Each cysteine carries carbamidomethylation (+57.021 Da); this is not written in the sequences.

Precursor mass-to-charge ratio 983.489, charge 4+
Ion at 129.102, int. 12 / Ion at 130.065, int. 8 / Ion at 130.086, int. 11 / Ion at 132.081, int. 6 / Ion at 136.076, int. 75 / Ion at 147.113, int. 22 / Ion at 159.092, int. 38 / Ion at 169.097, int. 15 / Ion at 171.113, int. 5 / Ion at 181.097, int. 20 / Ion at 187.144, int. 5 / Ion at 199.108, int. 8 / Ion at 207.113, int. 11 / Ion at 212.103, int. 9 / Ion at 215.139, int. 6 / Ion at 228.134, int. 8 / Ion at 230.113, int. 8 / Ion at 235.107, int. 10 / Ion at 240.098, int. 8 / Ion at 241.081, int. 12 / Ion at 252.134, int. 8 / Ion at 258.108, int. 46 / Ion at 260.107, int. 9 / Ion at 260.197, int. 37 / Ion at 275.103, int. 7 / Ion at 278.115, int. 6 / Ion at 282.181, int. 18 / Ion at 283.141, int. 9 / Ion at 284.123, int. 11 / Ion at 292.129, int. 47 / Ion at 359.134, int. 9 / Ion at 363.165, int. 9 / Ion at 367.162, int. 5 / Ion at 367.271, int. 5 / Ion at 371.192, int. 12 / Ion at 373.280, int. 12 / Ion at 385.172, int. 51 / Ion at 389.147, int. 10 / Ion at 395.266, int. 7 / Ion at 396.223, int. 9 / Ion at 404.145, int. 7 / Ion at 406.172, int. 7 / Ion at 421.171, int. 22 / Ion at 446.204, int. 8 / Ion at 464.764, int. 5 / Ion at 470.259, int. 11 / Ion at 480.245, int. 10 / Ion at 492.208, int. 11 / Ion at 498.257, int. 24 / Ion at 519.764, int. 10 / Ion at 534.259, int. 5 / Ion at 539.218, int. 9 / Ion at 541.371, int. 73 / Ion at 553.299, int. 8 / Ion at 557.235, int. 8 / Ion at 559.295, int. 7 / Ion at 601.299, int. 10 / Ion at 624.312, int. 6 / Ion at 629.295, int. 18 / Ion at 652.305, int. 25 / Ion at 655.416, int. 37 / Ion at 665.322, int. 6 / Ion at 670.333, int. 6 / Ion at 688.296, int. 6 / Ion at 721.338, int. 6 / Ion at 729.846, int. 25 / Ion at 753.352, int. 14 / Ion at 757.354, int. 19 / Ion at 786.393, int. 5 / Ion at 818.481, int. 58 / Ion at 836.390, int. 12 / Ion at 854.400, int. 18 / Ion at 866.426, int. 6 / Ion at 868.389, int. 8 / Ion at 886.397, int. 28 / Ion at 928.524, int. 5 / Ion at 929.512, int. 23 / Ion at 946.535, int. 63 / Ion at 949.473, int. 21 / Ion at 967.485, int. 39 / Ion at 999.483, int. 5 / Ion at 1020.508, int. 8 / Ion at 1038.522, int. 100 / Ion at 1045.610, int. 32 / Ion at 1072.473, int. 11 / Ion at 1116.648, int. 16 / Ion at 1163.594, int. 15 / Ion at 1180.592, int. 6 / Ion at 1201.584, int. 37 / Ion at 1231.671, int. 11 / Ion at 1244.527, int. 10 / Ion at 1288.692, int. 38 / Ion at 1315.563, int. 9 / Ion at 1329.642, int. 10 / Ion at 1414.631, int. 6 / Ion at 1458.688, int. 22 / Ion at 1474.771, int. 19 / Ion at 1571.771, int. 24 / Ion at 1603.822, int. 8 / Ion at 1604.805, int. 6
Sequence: GGASEHITTLAYQELPTADLMQEWGDAVQYNPAIIK (99%)
Modifications: none
Elemental formula: C175H268N44O57S
Monoisotopic mass: 3929.9146 Da
Bond coverage: 23 of 35
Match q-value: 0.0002
Protein: Complement component C8 beta chain (C8B, P07358)
Protein positions: 429-464
Neutral mass: 3929.927 Da
Order not fixed by the main ion series: G1-H6, P16-Q22, P32-A33
Fragment annotation: y1-H2O = 129.102; y1-NH3 = 130.086; imm Y = 136.076; y1 = 147.113; imm W = 159.092; int. PA = 169.097; int. AV = 171.113; int. PT-H2O = 181.097; y3^2 = 187.144; int. PT = 199.108; int. AY-CO = 207.113; int. NP = 212.103; int. IT = 215.139; int. VQ = 228.134; int. QE-CO = 230.113; int. AY = 235.107; int. QE-H2O = 240.098; int. QE = 258.108; int. MQ = 260.107; y2 = 260.197; int. YN = 278.115; int. PAI = 282.181; int. NPA = 283.141; int. YQ = 292.129; int. WGD = 359.134; int. AYQ = 363.165; int. QEL = 371.192; y3 = 373.280; int. PTAD = 385.172; int. MQE = 389.147; int. PAII = 395.266; int. NPAI = 396.223; int. QYN = 406.172; int. YQE = 421.171; int. YNPA = 446.204; int. AYQE = 492.208; int. PTADL = 498.257; b11^2 = 519.764; int. YQEL = 534.259; b6 = 539.218; y5 = 541.371; b12^2 = 601.299; a7 = 624.312; int. PTADLM = 629.295; b7 = 652.305; y6 = 655.416; b13^2 = 665.322; b14-NH3^2 = 721.338; b14^2 = 729.846; b8 = 753.352; b15^2 = 786.393; y7 = 818.481; b9-H2O = 836.390; b9 = 854.400; y8-NH3 = 929.512; y8 = 946.535; b10-H2O = 949.473; b10 = 967.485; b11-H2O = 1020.508; b11 = 1038.522; y9 = 1045.610; y10 = 1116.648; y21^2 = 1180.592; b12 = 1201.584; y11 = 1231.671; y12 = 1288.692; b13 = 1329.642; b14 = 1458.688; y13 = 1474.771; b15 = 1571.771; y14 = 1603.822

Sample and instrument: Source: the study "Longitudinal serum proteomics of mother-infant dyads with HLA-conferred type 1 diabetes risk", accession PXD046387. Sample origin: Homo sapiens. The sample: material: serum; clinical group: HLA-conferred type 1 diabetes risk. Cleavage enzyme: trypsin. These are HCD spectra acquired on Q Exactive HF.